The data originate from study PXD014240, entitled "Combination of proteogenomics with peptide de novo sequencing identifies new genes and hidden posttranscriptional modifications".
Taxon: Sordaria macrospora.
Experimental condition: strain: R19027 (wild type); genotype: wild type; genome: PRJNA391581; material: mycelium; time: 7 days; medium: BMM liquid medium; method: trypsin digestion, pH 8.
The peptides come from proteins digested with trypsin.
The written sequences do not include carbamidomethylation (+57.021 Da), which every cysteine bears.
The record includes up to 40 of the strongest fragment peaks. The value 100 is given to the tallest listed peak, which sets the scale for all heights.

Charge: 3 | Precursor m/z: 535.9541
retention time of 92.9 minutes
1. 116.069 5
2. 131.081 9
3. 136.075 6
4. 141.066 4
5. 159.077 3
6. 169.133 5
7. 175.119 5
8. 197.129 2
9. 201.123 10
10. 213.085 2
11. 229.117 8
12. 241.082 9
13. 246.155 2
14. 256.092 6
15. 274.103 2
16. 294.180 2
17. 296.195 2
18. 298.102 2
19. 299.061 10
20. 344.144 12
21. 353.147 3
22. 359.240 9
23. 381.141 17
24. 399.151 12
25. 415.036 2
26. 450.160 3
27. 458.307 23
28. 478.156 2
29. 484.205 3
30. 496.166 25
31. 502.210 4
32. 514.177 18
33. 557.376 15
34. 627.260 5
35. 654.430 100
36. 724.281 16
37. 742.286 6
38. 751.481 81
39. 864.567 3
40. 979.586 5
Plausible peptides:
1) [-17.0265]-QEGTDLDLPPVVLAR | 99%
Elemental formula: C71H116N18O24 | Monoisotopic mass: 1604.8410 Da | Matched intensity: 92% | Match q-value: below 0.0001 | Protein: Peptidase M20 dimerisation domain-containing protein (SMACR_06937, A0A8S8ZS56) | Observed mass: 1604.840 Da | Residues the ladder does not order: Q1-E2
Ions assigned:
- int GT-CO, 131.081
- int GT-H2O, 141.066
- int GT, 159.077
- int PV-CO, 169.133
- y1, 175.119
- int PV, 197.129
- int DL-CO, 201.123
- a2, 213.085
- int DL, 229.117
- b2, 241.082
- y2, 246.155
- int GTD-H2O, 256.092
- int GTD, 274.103
- int PPV, 294.180
- int PVV, 296.195
- b3, 298.102
- int DLD, 344.144
- y3, 359.240
- b4-H2O, 381.141
- b4, 399.151
- y4, 458.307
- b5-H2O, 496.166
- b5, 514.177
- y5, 557.376
- b6, 627.260
- y6, 654.430
- b7-H2O, 724.281
- b7, 742.286
- y7, 751.481
- y8, 864.567
- y9, 979.586